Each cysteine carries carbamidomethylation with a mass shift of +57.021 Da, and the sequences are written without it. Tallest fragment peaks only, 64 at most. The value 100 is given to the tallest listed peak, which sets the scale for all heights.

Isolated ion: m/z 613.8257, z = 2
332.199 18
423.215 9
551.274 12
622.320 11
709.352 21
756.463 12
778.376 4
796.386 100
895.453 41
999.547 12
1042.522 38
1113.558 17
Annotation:
622.32: y(6)
709.35: y(7) +S
796.39: y(8) +S
895.45: y(9) +V
1042.52: y(10) +F
1113.56: y(11) +A
332.20: b(3) +LAF
778.38: y(8)-H2O
Peptide call: LAFVSSAGAFEK (high, 99%)
Molecular formula: C57H87N13O17
Mass error: +2.1 ppm
Explained intensity: 85%
Neutral mass: 1225.637 Da
Residues the ladder does not order: A7-K12

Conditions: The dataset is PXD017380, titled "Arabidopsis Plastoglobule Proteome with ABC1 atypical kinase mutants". Organism: Arabidopsis thaliana. Experimental condition: strain: Col-0; time: 2.5 weeks growth; medium: soil, 16 hour photoperiod. Enzyme: trypsin. Run on Q Exactive.